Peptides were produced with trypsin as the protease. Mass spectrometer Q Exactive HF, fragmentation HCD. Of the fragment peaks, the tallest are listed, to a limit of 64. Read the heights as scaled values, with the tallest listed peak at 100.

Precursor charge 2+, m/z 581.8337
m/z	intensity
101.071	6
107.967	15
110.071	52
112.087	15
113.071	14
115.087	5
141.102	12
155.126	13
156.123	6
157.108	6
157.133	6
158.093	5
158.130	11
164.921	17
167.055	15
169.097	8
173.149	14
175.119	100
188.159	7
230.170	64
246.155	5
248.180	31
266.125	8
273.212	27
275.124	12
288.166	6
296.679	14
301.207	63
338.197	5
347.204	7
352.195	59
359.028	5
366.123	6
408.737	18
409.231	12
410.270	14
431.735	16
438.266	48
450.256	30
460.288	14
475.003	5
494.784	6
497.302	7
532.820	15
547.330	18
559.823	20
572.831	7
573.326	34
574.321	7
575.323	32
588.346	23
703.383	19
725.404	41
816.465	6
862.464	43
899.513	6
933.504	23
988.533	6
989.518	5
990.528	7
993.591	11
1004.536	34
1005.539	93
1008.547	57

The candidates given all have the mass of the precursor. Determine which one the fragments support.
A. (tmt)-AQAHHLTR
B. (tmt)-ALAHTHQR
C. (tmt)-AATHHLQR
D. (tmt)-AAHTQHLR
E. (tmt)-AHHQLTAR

E ((tmt)-AHHQLTAR).

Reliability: firm, 99%
Ion assignments: 175.119: y1; 230.170: cleaved tag; 301.207: b1; 352.195: b4(2+); 110.071: Imm-H; 438.266: b2; 862.464: y7; 725.404: y6; 573.326: precursor-17(2+); 575.323: b3; 450.256: b6-18(2+); 273.212: a1; 588.346: y5; 703.383: b4; 408.737: b5(2+); 547.330: a3; 431.735: y7(2+); 112.087: Imm-R-17; 410.270: a2; 460.288: y4; 275.124: internal-HH; 266.125: internal-HQ; 347.204: y3; 572.831: precursor-18(2+); 157.108: y1-18; 101.071: Imm-Q; 816.465: b5; 494.784: b7(2+); 246.155: y2; 158.093: y1-17